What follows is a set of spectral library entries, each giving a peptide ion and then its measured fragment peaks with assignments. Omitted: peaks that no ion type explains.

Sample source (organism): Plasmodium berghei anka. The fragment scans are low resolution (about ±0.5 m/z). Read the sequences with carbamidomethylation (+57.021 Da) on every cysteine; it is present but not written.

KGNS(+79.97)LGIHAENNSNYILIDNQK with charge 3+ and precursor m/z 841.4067
129.11 100 y1-H2O
136.00 39 immonium Y
147.14 29 y1
185.09 31 b4-H3PO4²⁺
242.12 24 b5-H3PO4²⁺
372.15 27 y3-NH3
389.21 46 y3
444.36 41 b8²⁺
482.20 27 b5-H3PO4
487.19 30 y4-NH3
504.15 63 y4
552.24 32 b11-H3PO4²⁺ or a5
601.28 32 b11²⁺
617.30 43 y5
652.35 53 b7-H3PO4
730.36 77 y6
750.23 35 b7 or b20³⁺
759.22 23 b14²⁺
783.35 29 y13²⁺
789.30 27 b8-H3PO4
791.55 35 b15-H3PO4²⁺
Confidence: high, 99%